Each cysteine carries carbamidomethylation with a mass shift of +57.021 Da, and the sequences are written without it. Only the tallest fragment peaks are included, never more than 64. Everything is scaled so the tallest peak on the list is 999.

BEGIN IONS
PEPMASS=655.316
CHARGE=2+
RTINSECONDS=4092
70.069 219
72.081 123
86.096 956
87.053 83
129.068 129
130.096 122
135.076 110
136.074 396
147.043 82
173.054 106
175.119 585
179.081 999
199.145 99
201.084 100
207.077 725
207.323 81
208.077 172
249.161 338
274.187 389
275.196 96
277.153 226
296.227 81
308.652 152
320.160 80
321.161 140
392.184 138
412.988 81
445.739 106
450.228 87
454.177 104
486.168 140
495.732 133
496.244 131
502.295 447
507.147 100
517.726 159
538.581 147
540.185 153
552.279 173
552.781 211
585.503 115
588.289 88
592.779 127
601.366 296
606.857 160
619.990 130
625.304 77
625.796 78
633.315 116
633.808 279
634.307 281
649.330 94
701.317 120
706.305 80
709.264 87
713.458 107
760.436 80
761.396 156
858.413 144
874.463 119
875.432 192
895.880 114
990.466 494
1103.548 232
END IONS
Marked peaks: 175.119 [y1]; 274.187 [y2]; 502.295 [y4]; 601.366 [y5]; 761.396 [y6]; 875.432 [y7]; 990.466 [y8]; 495.732 [y8²⁺]; 1103.548 [y9]; 552.279 [y9²⁺]; 207.077 [b1]; 320.160 [b2]; 709.264 [b5]; 858.413 [y7-NH3]; 179.081 [a1]; 72.081 [imm. V]; 86.096 [imm. L/I]; 136.074 [imm. Y]; 552.781 [y9²⁺+i]
Peptide: (carb)-YIDNCVDIVR
Match confidence: fairly confident
Cleavages seen: 8 of 9
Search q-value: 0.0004
From protein: Poly(3-hydroxyalkanoate) polymerase subunit PhaC (phaC, I3R9Z4)
Protein positions: 127-136
Protein's organism: Haloferax mediterranei
Measured neutral mass: 1308.617 Da

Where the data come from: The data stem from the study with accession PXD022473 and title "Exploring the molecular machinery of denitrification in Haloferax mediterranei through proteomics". Organism(s): Haloferax mediterranei ATCC 33500. Experimental condition: strain: R-4 (ATCC 33500); material: membrane fraction (detergent micelles); genotype: wild type; treatment: anaerobic with 50 mM nitrate (denitrifying); time: 6 days anaerobic incubation; medium: 20% salt water with 0.5% yeast extract; extract: Triton X-100 solubilised membrane proteins; method: reversed-phase peptide LC, positive ESI QTOF, Auto MS/MS. Proteins were proteolysed with trypsin. Fragmentation was done with CID.